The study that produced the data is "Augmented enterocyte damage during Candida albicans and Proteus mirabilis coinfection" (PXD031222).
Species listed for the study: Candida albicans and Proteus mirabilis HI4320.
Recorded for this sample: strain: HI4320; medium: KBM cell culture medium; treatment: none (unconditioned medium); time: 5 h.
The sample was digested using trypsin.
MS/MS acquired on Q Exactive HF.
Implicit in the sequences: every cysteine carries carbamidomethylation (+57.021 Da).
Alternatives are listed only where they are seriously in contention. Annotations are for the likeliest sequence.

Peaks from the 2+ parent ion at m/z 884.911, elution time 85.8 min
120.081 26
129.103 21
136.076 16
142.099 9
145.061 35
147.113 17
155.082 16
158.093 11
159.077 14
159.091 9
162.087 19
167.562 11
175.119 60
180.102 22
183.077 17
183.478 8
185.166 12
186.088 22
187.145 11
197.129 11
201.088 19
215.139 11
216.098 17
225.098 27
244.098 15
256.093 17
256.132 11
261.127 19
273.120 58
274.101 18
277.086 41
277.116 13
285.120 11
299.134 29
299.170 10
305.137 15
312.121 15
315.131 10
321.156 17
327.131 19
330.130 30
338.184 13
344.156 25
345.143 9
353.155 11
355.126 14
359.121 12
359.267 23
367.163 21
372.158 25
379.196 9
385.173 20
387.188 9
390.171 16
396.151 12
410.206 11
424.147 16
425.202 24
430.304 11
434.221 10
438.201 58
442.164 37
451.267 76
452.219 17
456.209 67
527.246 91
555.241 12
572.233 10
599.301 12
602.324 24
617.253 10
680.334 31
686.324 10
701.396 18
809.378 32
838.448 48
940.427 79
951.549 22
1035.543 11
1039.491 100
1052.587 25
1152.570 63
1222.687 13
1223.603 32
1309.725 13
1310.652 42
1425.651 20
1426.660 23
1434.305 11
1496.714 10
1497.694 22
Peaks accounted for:
y1 +R: 175.119
y2 +Y: 338.184
y3 +L: 451.267
y5 +ND: 680.334
y6 +E: 809.378
y7 +M: 940.427
y8 +V: 1039.491
y9 +I: 1152.570
y10 +A: 1223.603
y11 +S: 1310.652
y12 +D: 1425.651
y13 +A: 1496.714
b2 +SG: 145.061
b3 +Q: 273.120
b4 +A: 344.156
b7 +DSA: 617.253
y1-NH3: 158.093
y2-NH3: 321.156
b3-NH3: 256.093
b4-NH3: 327.131
b5-NH3: 442.164
int. ADS: 274.101
int. QAD: 315.131
int. ADSA: 345.143
int. END: 359.121
int. DSAI: 387.188
imm Y: 136.076
y12+i: 1426.660
Peptide call: SGQADSAIVMENDLYR (very strong, 99%)
Monoisotopic mass: 1767.8098 Da; Intensity explained: 42%; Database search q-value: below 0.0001; Order not fixed by the main ion series: S1-G2, N12-D13
Probable second peptide in the scan: HSQVFSTAEDNQSAVTIHVLQGER (3+, m/z 885.10): b2 225.098, b3 353.155, y5 602.324, b6 686.324, y6 701.396, y7 838.448, y9 1052.587, y11 1222.687, y12 1309.725